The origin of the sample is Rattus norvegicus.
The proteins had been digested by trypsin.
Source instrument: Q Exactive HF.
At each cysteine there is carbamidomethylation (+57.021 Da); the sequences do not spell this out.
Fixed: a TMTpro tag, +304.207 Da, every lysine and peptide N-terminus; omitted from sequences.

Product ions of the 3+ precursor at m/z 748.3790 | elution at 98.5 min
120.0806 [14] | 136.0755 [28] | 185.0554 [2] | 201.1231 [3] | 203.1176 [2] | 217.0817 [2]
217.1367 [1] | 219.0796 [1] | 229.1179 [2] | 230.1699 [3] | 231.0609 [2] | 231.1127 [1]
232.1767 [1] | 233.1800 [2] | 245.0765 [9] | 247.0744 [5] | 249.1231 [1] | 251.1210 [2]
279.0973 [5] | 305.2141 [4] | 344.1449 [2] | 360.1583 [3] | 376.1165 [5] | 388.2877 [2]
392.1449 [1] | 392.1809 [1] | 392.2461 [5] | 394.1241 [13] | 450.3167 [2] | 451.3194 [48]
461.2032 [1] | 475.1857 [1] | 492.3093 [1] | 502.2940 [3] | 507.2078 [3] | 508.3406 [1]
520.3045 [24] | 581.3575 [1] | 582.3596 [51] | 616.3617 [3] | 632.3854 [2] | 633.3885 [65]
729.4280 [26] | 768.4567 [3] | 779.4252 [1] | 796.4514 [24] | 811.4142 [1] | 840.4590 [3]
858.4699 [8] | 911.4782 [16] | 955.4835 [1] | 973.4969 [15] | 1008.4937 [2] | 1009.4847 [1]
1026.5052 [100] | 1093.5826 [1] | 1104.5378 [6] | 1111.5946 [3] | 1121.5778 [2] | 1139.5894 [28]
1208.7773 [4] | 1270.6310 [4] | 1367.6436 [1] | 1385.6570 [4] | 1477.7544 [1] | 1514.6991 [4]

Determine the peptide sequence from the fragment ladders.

Since the precursor at m/z 748.3790 has charge 3+, its neutral mass is 2242.115 Da.

y series, C-terminal end first, starting from the mass of water plus a proton (19.018):
y1 451.3194: +432.3016 = K(+304.21)
y2 582.3596: +131.0402 = M
y3 729.4280: +147.0684 = F
y4 858.4699: +129.0419 = E
y5 973.4969: +115.0270 = D
y6 1104.5378: +131.0409 = M
From the last y ion to the whole peptide (MH+): 1138.58 = a gap, left open

b ladder from the N-terminus, baseline proton = 1.007:
b1 392.2461: +391.2388 = S with the terminal +304.21
b2 520.3045: +128.0584 = Q
b3 633.3885: +113.0840 = L/I
b4 796.4514: +163.0629 = Y
b5 911.4782: +115.0268 = D
b6 1026.5052: +115.0270 = D
b7 1139.5894: +113.0842 = L/I
b8 1270.6310: +131.0416 = M
b9 1385.6570: +115.0260 = D
b10 1514.6991: +129.0421 = E
Remainder from the last b ion to MH+ minus water: 710.41 = a gap, left open

The spectrum matches SQLYDDLMDEFMK, whose calculated mass is 2242.115 Da. The steps do not tell L from I, so the letters chosen there are not shown by the ladders.

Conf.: confident, 99%
Fragment annotation: 451.3194 y1; 582.3596 y2; 729.4280 y3; 858.4699 y4; 973.4969 y5; 1104.5378 y6; 392.2461 b1; 520.3045 b2; 633.3885 b3; 796.4514 b4; 911.4782 b5; 1026.5052 b6; 1139.5894 b7; 1270.6310 b8; 1385.6570 b9; 1514.6991 b10; 840.4590 y4-18; 955.4835 y5-18; 502.2940 b2-18; 616.3617 b3-17; 779.4252 b4-17; 1008.4937 b6-18; 1009.4847 b6-17; 1121.5778 b7-18; 1367.6436 b9-18; 492.3093 a2; 768.4567 a4; 1111.5946 a7; 201.1231 int. DL-28; 217.0817 int. DE-28; 219.0796 int. MD-28; 229.1179 int. DL; 231.0609 int. DD; 245.0765 int. DE; 247.0744 int. MD; 279.0973 int. YD; 344.1449 int. DDL; 360.1583 int. DLM; 376.1165 int. MDE; 392.1449 int. DEF; 392.1809 int. LYD; 394.1241 int. YDD; 475.1857 int. DDLM; 507.2078 int. LYDD; 120.0806 immonium F; 136.0755 immonium Y; 305.2141 whole tag